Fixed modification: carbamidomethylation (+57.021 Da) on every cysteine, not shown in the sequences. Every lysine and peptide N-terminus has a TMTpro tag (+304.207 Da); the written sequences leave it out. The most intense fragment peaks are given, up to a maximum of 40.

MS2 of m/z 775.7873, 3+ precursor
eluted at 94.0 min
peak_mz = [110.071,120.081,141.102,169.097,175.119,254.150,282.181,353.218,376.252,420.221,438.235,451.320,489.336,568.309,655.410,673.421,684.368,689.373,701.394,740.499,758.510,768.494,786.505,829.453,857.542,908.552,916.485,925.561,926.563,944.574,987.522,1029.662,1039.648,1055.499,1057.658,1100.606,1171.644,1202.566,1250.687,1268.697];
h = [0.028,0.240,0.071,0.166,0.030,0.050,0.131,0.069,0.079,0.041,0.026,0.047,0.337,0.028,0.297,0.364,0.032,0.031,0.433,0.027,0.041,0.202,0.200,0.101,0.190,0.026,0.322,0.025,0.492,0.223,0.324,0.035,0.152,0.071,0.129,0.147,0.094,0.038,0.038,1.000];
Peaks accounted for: y1 +R (175.119), y4 +ASS (420.221), y7 +PAL (701.394), y8 +Q (829.453), y9 +S (916.485), y10 +A (987.522), y11 +L (1100.606), y12 +A (1171.644), y13 +P (1268.697), b1 +A (376.252), b2 +L (489.336), b4 +PS (673.421), b5 +L (786.505), b6 +A (857.542), b7 +S (944.574), b8 +L (1057.658), y7-NH3 (684.368), y13-H2O (1250.687), b4-H2O (655.410), b5-H2O (768.494), b7-H2O (926.563), b8-H2O (1039.648), a5 (758.510), a8 (1029.662), PA-CO internal (141.102), PA internal (169.097), LPA internal (282.181), PALA internal (353.218), PALASQ internal (568.309)
Peptide call: ALPSLASLPALASQPALASSR
Est. probability: 0.99
Monoisotopic mass: 2324.3388 Da | Error: +0.5 ppm | Matched intensity: 90% | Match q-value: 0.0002 | Protein: TBC1 domain family member 4 (Tbc1d4, D3ZGN0) | Protein positions: 281-301 | Organism: Rattus norvegicus | Precursor neutral mass: 2324.340 Da | Stretches of unproven order: P3-S4, P15-L17, A18-S20

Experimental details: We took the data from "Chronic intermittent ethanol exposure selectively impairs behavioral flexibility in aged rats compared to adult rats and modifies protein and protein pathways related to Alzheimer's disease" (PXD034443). Species of origin: Rattus norvegicus. The sample: material: hippocampus; time: young adult (8 weeks old at start); tmt mix: ethanol gavage and water gavage rats; fraction: 22. The enzyme used for digestion was trypsin. Instrument of acquisition: Q Exactive HF.